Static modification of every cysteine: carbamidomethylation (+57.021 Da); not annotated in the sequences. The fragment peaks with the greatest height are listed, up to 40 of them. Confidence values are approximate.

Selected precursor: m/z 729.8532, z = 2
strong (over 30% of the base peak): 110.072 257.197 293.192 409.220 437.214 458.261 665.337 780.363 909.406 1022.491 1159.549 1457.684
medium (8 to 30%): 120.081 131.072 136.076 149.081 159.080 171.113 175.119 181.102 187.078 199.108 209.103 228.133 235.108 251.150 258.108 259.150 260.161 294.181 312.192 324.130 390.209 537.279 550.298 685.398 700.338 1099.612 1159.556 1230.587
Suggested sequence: LDAHLEDQFASGR
Certainty: 99%
Mods: none
Formula: C62H95N19O22
Cleavages seen: 9 of 12
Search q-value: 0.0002
Precursor neutral mass: 1457.692 Da
Order not fixed by the main ion series: L1-D2, A10-G12
What each peak is:
110.072	immonium H
120.081	immonium F
175.119	y1
209.103	int(AH)
251.150	int(HL)
324.130	int(DAH)
390.209	y4
409.220	a4
437.214	b4
537.279	y5
550.298	b5
665.337	y6
780.363	y7
909.406	y8
1022.491	y9
1159.549	y10
1230.587	y11

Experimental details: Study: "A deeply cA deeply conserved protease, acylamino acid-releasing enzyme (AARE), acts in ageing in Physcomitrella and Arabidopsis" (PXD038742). Sample conditions: organism: Physcomitrella patens. Proteolysis was carried out with trypsin. Tandem mass spectra were obtained on Q Exactive.